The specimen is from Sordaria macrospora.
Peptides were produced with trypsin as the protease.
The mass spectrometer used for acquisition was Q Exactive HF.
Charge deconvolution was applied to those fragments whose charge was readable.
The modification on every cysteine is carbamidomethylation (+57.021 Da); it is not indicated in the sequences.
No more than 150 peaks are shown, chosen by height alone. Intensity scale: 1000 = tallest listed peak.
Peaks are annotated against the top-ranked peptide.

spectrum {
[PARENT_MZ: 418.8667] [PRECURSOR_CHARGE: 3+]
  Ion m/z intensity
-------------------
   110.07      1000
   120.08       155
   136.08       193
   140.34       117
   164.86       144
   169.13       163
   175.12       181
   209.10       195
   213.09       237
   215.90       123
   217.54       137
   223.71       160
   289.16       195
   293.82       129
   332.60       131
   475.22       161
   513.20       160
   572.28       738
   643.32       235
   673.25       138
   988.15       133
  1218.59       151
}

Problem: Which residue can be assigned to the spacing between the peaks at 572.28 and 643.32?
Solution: They sit 71.04 apart, and that matches alanine (A) (residue mass 71.04).

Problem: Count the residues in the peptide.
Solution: It contains 11 residues.

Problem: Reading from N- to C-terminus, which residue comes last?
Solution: Arginine, R.

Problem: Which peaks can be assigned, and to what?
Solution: 175.12 y1 +R, 289.16 y2 +N, 572.28 y5 +PGE, 643.32 y6 +A, 475.22 b4, 169.13 a2, 209.10 int HA, 213.09 int PD, 110.07 H immonium, 136.08 Y immonium

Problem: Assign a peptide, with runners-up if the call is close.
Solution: VPDYHAPGENR
Est. probability: 99%
Other candidates: none in contention

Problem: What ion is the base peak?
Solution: What appears at m/z 110.07 is H immonium, namely the immonium ion of histidine.

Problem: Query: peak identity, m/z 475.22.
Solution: The ion observed at m/z 475.22 is b4. It represents the first 4 residues (VPDY), charge 1+.

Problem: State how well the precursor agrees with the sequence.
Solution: By calculation the m/z is 418.8669, which means an error of -0.5 ppm.